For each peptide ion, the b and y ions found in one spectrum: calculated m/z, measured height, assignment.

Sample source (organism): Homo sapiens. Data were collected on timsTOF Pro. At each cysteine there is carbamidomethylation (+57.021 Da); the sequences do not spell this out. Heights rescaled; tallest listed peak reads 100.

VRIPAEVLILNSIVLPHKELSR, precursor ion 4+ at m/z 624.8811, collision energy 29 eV
439.777 14 b8++
639.880 31 y11++
666.393 78 b6+
696.902 100 y12++
866.484 30 y7+
878.546 84 b8+
991.630 91 b9+

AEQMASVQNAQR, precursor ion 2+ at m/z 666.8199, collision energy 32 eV
329.146 81 b3+
374.215 52 y3+
460.186 12 b4+
488.258 24 y4+
531.223 100 b5+
616.316 87 y5+
715.385 50 y6+
802.417 56 y7+
873.454 26 y8+
1004.494 59 y9+
1132.553 36 y10+

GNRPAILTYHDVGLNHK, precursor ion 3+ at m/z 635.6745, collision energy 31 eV
284.172 40 y2+
328.173 24 b3+
361.719 49 b7++
398.215 18 y3+
460.241 100 y8++
493.775 42 b9++
496.263 32 b5+
541.773 60 y9++
562.304 51 b10++
568.320 43 y5+
592.296 60 y10++
609.347 60 b6+
619.817 48 b11++
667.389 51 y6+
669.352 30 b12++
697.862 47 b13++
722.431 31 b7+
782.416 18 y7+
811.426 37 b15++
823.478 16 b8+
919.474 26 y8+
986.542 17 b9+
1082.538 33 y9+
1183.585 7 y10+

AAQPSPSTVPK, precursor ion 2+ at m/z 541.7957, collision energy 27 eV
244.166 22 y2+
271.140 8 b3+
343.234 15 y3+
552.278 30 b6+
628.366 25 y6+
715.398 31 y7+
812.451 100 y8+
940.510 24 y9+

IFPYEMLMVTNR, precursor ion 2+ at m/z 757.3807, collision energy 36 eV
261.160 9 b2+
358.213 29 b3+
390.210 41 y3+
489.278 39 y4+
620.318 25 y5+
650.318 30 b5+
733.403 31 y6+
781.359 45 b6+
864.443 21 y7+
993.486 47 y8+
1025.484 10 b8+
1156.549 44 y9+
1225.600 13 b10+
1253.602 100 y10+